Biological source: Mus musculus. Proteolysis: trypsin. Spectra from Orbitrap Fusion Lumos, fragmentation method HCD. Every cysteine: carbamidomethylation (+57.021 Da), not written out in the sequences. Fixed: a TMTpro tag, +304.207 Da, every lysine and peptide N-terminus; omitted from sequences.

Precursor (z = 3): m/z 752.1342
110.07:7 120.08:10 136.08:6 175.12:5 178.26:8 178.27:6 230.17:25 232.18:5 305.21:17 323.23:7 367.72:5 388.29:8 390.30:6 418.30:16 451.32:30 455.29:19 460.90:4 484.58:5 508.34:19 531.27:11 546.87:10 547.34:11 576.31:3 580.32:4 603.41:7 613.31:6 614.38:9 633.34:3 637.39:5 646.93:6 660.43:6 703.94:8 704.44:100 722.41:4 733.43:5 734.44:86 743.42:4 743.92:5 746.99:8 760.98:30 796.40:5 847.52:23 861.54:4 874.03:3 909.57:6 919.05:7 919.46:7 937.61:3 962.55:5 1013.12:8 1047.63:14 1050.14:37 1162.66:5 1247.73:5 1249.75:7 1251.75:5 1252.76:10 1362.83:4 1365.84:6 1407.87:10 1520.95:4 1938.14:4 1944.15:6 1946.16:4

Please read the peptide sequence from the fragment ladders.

The precursor at m/z 752.1342, charge 3+, has a neutral mass of 2253.381 Da.

y series, read from the C-terminus, beginning at water plus a proton (19.018):
y1 451.32: +432.30 = K(+304.21)
y2 508.34: +57.02 = G
y3 637.39: +129.05 = E
y4 734.44: +97.05 = P
y5 847.52: +113.08 = L/I
y6 962.55: +115.03 = D
y8 1162.66: +200.11 = a gap that fits L/I + S, or T + V (order open)
From the last y ion to the whole peptide (MH+): 1091.73 = a gap (residues unknown)

b-ion ladder, read starting at the N-terminus, from a single proton (1.007):
b1 418.30: +417.29 = L/I with the terminal +304.21
b2 547.34: +129.04 = E
b3 660.43: +113.09 = L/I
b? 1407.87: +747.44 = a gap (residues unknown)
b? 1520.95: +113.08 = L/I

Given the precursor mass, the b ion at 660.43 and the y ion at 1162.66 break bonds that are 432.31 apart: K(+304.21)

What the steps support is LELK[200.11 Da]DLPEGK; they leave the rest open. Leu and Ile weigh the same, so both are written L.

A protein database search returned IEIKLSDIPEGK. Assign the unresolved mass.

200.11: LS, 200.116 by calculation
Peptide mass: 2253.377 Da (calculated).

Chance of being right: 99%
Ions assigned:
* 704.44 = b7++
* 734.44 = y4+
* 760.98 = b8++
* 451.32 = y1+
* 847.52 = y5+
* 508.34 = y2+
* 305.21 = tag ion
* 418.30 = b1+
* 547.34 = b2+
* 1407.87 = b7+
* 546.87 = b4++
* 603.41 = b5++
* 919.05 = y11++
* 646.93 = b6++
* 390.30 = a1+
* 660.43 = b3+
* 637.39 = y3+
* 962.55 = y6+
* 1162.66 = y8+
* 367.72 = y4++
* 1520.95 = b8+
* 874.03 = b10++